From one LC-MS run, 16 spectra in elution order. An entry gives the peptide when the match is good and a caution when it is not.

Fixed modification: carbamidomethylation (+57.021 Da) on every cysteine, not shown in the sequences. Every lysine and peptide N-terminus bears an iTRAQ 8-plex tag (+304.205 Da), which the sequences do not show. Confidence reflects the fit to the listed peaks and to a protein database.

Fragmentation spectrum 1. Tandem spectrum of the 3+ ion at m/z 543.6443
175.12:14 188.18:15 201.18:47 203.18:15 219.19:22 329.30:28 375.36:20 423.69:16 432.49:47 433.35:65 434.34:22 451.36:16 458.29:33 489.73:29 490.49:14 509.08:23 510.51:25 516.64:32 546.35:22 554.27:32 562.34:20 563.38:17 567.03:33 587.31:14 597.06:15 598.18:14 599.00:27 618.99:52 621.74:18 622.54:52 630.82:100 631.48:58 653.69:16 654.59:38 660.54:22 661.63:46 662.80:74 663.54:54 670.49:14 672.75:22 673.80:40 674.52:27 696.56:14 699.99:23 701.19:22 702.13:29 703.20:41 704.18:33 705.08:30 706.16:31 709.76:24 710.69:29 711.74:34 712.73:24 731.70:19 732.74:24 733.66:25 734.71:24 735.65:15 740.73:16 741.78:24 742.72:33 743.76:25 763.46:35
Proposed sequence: AGARPAQPSSRAR 0.25
What each peak is:
- y4, 489.73
- y6, 673.80
- b5-17, 740.73

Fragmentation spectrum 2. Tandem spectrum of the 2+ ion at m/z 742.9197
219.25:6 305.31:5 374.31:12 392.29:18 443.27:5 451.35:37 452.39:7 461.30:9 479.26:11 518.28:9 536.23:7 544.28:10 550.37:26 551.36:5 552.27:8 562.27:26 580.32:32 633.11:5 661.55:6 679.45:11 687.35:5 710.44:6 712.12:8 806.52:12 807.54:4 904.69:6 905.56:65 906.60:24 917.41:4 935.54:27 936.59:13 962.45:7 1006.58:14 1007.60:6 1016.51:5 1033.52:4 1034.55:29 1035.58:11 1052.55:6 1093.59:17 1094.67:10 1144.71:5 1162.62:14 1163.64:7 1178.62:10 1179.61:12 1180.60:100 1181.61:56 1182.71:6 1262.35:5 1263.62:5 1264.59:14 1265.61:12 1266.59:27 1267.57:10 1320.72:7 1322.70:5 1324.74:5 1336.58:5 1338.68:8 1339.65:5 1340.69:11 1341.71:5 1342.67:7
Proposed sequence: unidentified

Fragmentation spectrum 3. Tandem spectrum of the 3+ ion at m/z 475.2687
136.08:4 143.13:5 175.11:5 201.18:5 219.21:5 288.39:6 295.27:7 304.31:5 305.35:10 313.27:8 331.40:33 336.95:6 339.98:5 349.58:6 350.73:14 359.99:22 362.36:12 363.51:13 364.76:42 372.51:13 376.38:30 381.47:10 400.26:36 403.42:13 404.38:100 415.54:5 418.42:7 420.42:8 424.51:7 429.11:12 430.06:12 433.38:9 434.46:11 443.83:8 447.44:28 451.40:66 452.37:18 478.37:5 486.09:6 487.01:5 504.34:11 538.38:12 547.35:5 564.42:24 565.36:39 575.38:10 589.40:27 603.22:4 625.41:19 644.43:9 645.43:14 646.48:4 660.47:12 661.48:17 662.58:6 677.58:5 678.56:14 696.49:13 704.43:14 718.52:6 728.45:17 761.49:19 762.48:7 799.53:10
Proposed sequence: M(+15.99)IYASSK 0.90
Elemental formula: C49[13C]14H106N14[15N]2O18S
What each peak is:
- y1, 451.40
- y2, 538.38
- y3, 625.41
- y3^2+, 313.27
- y4, 696.49
- b2, 565.36
- b3, 728.45
- b3^2+, 364.76
- b4, 799.53
- b4^2+, 400.26
- b5^2+, 443.83
- y1-18, 433.38
- b2-18, 547.35
- imm Y, 136.08

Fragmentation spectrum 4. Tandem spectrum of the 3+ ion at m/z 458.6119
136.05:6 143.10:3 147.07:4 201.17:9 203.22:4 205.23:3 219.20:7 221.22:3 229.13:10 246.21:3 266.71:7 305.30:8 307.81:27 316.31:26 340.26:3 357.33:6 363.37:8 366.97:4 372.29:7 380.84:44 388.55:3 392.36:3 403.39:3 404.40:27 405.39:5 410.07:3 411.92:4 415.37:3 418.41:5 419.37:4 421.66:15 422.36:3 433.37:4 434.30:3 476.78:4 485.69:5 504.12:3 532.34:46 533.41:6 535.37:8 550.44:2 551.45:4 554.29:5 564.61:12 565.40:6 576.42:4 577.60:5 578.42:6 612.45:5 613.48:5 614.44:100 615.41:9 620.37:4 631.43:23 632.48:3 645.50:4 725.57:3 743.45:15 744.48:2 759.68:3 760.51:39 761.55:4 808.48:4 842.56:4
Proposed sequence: none found

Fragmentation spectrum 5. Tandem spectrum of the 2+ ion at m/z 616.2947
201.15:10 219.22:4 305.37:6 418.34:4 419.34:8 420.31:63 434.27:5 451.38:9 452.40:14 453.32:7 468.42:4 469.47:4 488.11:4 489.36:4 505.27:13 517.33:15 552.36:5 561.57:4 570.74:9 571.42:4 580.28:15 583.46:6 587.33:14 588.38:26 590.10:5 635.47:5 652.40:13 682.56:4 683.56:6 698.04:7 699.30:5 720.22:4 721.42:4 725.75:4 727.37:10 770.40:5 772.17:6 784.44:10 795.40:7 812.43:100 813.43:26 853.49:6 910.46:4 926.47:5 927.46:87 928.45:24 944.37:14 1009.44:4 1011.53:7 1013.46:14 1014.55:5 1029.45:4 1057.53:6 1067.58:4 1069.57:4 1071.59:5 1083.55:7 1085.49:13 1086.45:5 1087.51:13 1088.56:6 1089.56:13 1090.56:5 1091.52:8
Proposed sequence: DCFGCLR 0.90
Elemental formula: C44[13C]7H82N15[15N]O15S2
What each peak is:
- y4, 505.27
- y5, 652.40
- y6, 812.43
- b1, 420.31
- b2, 580.28
- b3, 727.37
- b4, 784.44
- b5, 944.37
- b6, 1057.53
- y6-17, 795.40
- b5-18, 926.47
- b5-17, 927.46
- a2, 552.36
- a3, 699.30
- y6 isotope, 813.43
- b5-17 isotope, 928.45

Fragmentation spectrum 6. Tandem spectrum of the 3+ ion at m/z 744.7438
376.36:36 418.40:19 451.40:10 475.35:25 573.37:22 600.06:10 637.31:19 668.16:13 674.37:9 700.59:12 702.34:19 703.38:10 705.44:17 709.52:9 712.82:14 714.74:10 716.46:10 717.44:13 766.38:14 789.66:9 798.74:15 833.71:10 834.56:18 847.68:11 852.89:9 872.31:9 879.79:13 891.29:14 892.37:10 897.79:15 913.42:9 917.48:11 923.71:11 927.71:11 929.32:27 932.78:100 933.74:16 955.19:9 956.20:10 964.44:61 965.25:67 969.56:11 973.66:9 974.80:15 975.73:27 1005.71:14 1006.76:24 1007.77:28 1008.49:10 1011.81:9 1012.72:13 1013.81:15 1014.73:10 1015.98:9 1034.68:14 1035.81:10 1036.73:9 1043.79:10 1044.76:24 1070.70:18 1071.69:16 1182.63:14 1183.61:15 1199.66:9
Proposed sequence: AVTEETVKEFM(+15.99)APR 0.75
What each peak is:
- y5, 637.31
- y6, 766.38
- y7^2+, 600.06
- y12^2+, 879.79
- y13^2+, 929.32
- b1, 376.36
- b2, 475.35
- b4, 705.44
- b5, 834.56
- b7, 1034.68
- b9^2+, 798.74
- b10^2+, 872.31
- b7 isotope, 1035.81

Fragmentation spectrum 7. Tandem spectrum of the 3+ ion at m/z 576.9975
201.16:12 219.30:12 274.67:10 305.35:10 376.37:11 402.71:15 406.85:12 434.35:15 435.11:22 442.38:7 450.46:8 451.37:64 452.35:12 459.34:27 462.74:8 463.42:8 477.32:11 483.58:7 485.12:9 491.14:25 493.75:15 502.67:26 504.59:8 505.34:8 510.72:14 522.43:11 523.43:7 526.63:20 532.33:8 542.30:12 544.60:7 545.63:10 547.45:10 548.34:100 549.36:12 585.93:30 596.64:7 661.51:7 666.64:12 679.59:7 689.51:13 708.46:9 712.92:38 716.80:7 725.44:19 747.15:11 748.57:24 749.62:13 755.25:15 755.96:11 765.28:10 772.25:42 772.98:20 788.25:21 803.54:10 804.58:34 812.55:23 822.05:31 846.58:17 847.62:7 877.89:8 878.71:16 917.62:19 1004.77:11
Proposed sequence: ATVLDLSCNK 0.90
Elemental formula: C60[13C]14H129N19[15N]2O23S
What each peak is:
- y1, 451.37
- y3, 725.44
- y4, 812.55
- y4^2+, 406.85
- y5^2+, 463.42
- b1, 376.37
- b2, 477.32
- b4, 689.51
- b5, 804.58
- b5^2+, 402.71
- b6, 917.62
- b7, 1004.77
- y1-17, 434.35
- y2-18, 547.45
- y3-17, 708.46
- b6-18^2+, 450.46
- a4, 661.51
- b2-18 or b6^2+, 459.34
- a3 or y2-17, 548.34
- y1 isotope, 452.35

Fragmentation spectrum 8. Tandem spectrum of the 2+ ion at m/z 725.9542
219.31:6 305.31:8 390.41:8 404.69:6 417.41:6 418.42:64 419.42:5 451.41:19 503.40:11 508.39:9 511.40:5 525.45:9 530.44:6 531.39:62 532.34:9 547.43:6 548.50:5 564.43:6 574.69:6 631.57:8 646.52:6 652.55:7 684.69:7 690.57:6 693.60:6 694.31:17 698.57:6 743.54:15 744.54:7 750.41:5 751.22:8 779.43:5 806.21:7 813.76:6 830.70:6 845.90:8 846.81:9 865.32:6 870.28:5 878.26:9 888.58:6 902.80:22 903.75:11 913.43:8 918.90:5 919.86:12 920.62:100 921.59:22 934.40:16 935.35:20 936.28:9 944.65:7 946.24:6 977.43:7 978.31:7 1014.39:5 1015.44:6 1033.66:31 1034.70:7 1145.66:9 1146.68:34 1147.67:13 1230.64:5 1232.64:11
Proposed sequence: LIPDSIGK 0.80
What each peak is:
- y1, 451.41
- y2, 508.39
- y6, 920.62
- y7, 1033.66
- b1, 418.42
- b2, 531.39
- b4, 743.54
- b5, 830.70
- y4-18, 690.57
- a1, 390.41
- a2, 503.40
- b1 isotope, 419.42
- b2 isotope, 532.34
- b4 isotope, 744.54
- y6 isotope, 921.59
- y7 isotope, 1034.70

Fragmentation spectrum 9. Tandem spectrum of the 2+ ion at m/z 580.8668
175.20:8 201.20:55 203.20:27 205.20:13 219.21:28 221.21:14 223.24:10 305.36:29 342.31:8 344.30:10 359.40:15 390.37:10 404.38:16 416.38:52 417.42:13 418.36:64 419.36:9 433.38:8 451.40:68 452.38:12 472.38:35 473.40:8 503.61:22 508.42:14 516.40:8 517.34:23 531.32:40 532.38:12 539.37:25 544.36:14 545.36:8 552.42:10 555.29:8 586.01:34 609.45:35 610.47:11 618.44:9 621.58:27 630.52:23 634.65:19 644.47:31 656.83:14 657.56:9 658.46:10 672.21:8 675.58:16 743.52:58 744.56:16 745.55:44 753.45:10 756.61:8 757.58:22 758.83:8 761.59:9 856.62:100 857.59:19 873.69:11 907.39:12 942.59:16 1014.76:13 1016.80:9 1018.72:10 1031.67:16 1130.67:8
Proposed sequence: LVLDQLR 0.85
Elemental formula: C45[13C]7H93N14[15N]O14
What each peak is:
- y1, 175.20
- y3, 416.38
- y4, 531.32
- y5, 644.47
- y6, 743.52
- b1, 418.36
- b2, 517.34
- b3, 630.52
- b4, 745.55
- b5, 873.69
- a1, 390.37
- y3 isotope, 417.42
- b1 isotope, 419.36
- y4 isotope, 532.38
- y6 isotope, 744.56

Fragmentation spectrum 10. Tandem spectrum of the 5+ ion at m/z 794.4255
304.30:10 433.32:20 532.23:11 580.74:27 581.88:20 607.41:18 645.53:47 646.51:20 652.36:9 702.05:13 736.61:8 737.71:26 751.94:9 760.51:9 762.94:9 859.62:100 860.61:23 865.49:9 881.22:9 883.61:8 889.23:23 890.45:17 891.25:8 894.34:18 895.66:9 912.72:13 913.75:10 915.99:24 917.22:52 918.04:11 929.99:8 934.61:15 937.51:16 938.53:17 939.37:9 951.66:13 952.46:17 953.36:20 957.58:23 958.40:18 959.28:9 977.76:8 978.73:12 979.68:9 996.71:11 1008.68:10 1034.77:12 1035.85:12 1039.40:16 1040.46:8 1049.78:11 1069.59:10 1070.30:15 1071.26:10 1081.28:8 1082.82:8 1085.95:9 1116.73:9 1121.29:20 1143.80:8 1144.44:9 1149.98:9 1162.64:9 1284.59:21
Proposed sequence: unassigned

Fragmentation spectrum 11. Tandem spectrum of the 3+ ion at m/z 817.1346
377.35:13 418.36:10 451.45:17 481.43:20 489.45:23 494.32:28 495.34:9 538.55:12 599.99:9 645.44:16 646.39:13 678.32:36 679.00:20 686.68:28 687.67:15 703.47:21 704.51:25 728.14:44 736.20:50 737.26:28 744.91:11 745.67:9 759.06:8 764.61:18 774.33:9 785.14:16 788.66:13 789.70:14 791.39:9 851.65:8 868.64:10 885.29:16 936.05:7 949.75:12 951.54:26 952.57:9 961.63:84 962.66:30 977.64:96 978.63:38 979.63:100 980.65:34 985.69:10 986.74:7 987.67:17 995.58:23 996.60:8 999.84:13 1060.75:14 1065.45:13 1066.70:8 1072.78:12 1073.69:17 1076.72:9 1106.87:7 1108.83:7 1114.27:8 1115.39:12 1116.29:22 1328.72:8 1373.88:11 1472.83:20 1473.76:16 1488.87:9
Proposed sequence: no reliable match

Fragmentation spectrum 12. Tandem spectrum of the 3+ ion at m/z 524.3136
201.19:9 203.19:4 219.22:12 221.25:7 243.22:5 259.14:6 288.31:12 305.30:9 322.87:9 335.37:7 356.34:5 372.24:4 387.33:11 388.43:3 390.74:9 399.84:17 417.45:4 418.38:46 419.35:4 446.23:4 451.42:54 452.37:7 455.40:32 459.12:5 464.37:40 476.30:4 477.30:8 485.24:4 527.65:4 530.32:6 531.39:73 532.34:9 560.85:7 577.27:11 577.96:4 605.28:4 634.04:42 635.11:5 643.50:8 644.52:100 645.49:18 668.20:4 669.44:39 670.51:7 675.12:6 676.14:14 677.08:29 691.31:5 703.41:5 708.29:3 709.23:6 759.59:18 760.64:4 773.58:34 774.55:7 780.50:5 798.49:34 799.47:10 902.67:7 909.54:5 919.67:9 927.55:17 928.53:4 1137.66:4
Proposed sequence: ILIM(+15.99)AEEK 0.75
What each peak is:
- y1, 451.42
- y4, 780.50
- y4^2+, 390.74
- y5, 927.55
- y5^2+, 464.37
- y7^2+, 577.27
- b1, 418.38
- b2, 531.39
- b3, 644.52
- b3^2+, 322.87
- b7^2+, 560.85
- y5-18, 909.54
- y5-18^2+, 455.40
- b4-18, 773.58
- b4-18^2+, 387.33
- b1 isotope, 419.35
- y1 isotope, 452.37
- b2 isotope, 532.34
- b3 isotope, 645.49
- b4-18 isotope, 774.55
- y5 isotope, 928.53

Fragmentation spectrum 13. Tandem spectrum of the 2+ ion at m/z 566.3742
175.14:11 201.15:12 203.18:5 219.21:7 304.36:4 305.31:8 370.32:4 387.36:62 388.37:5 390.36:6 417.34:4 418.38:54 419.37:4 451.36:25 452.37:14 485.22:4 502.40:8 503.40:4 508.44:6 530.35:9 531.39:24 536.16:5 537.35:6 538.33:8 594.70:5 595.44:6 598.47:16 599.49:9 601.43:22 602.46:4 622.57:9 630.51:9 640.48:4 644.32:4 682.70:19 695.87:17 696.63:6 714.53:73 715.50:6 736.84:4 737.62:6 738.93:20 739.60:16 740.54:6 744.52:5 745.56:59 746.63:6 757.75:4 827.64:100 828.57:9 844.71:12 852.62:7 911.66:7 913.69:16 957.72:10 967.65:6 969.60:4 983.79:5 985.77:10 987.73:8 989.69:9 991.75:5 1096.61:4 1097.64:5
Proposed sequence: LIVDVIR 0.90
Elemental formula: C45[13C]7H94N13[15N]O13
What each peak is:
- y1, 175.14
- y3, 387.36
- y4, 502.40
- y5, 601.43
- y6, 714.53
- b1, 418.38
- b2, 531.39
- b3, 630.51
- b4, 745.56
- b5, 844.71
- b6, 957.72
- y3-17, 370.32
- a1, 390.36
- y3 isotope, 388.37
- b1 isotope, 419.37
- y6 isotope, 715.50
- b4 isotope, 746.63

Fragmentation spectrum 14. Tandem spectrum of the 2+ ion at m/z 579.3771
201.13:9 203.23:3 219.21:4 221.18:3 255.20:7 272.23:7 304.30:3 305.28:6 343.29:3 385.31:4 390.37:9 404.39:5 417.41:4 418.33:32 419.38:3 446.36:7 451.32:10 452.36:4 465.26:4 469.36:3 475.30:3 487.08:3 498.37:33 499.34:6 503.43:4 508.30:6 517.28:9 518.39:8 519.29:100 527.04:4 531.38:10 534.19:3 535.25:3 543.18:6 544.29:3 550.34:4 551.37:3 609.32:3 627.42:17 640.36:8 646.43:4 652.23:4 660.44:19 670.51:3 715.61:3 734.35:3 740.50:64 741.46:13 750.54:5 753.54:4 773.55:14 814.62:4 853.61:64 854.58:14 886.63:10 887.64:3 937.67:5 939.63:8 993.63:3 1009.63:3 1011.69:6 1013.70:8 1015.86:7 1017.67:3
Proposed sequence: ILELIPR 0.55; alternatively LLELLPR 0.15; alternatively ILELLPR 0.15
What each peak is, assuming the first:
- y2, 272.23
- y3, 385.31
- y4, 498.37
- y5, 627.42
- y6, 740.50
- b1, 418.33
- b2, 531.38
- b3, 660.44
- b4, 773.55
- b5, 886.63
- y2-17, 255.20
- y5-18, 609.32
- a1, 390.37
- a2, 503.43
- b1 isotope, 419.38
- y4 isotope, 499.34
- y6 isotope, 741.46
- b5 isotope, 887.64

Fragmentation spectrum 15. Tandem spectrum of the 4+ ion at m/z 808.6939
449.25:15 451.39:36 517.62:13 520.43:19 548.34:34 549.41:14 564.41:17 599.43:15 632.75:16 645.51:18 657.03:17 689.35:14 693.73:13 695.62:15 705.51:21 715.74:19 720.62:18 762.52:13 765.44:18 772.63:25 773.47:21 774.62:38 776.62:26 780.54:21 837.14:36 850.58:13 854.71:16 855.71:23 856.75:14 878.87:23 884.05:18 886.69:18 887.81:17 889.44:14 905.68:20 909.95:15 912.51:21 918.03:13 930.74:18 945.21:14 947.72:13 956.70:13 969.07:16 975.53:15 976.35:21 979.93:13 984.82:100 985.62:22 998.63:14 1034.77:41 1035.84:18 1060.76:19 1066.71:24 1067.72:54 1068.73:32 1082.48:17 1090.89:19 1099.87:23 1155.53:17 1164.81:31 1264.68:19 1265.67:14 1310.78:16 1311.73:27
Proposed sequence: SLSLSLEETPVVFENVTFHQATILPR 0.55
What each peak is:
- y5, 599.43
- y14^2+, 837.14
- y15^2+, 886.69
- y17^2+, 984.82
- y17^3+, 657.03
- y19^2+, 1099.87
- b4, 705.51
- b6, 905.68
- b7, 1034.77
- b5-18, 774.62
- a3, 564.41
- y7-18 or b12^2+, 780.54
- b7 isotope, 1035.84

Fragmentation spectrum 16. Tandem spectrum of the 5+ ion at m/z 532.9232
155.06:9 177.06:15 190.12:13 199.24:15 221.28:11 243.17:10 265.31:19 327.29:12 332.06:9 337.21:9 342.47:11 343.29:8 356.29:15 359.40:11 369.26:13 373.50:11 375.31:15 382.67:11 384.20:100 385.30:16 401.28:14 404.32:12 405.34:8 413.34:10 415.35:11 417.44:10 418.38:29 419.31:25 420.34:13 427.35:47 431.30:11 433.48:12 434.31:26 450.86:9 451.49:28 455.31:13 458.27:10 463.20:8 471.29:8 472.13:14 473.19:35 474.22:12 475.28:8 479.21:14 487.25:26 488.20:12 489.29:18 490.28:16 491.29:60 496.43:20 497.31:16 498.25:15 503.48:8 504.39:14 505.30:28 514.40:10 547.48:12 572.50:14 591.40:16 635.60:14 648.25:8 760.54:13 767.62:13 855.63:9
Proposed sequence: unidentified

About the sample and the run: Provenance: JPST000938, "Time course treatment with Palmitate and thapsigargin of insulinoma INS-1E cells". Sample species: Rattus rattus. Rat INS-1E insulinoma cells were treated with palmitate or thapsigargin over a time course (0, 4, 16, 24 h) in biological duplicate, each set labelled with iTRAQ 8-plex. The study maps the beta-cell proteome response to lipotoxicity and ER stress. Sample details: material: INS-1E insulinoma cells; strain: INS-1E. Protein cleavage by trypsin. Acquisition: CID on LTQ Orbitrap Velos. Fragments were measured at unit resolution, so match them within 0.5 m/z.